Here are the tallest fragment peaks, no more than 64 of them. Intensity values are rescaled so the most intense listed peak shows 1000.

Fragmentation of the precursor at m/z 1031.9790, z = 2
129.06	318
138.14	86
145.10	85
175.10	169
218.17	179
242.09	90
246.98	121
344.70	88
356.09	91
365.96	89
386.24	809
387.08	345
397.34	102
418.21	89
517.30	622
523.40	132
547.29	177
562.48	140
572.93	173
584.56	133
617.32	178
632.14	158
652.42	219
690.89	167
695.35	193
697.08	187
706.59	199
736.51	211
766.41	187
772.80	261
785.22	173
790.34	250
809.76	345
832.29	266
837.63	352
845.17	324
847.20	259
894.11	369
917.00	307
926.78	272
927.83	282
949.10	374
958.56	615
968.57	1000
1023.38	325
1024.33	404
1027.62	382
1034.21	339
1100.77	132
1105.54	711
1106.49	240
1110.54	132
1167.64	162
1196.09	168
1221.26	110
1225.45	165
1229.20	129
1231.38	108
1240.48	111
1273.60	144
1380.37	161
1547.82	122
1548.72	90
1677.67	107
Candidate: NMSEREVSTAPAGTDMPAAK
Probability: 0.90
Mods: none
Formula: C83H139N25O32S2
Monoisotopic mass: 2061.9459 Da
Intensity explained: 28%
Cleavages seen: 5 of 19
Measured neutral mass: 2061.943 Da
Peak identities: 129.06 -> y1-H2O, 218.17 -> y2, 386.24 -> y4, 517.30 -> y5, 790.34 -> y8, 958.56 -> y10, 1023.38 -> parent-H2O^2, 1105.54 -> b10, 1106.49 -> b10+i, 1273.60 -> b12, 1677.67 -> b16

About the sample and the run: The sample was taken from Mus musculus. Protease: trypsin. Fragmentation was carried out by HCD, with Orbitrap Fusion as the instrument. MS2 resolution: low (0.5 m/z tolerance).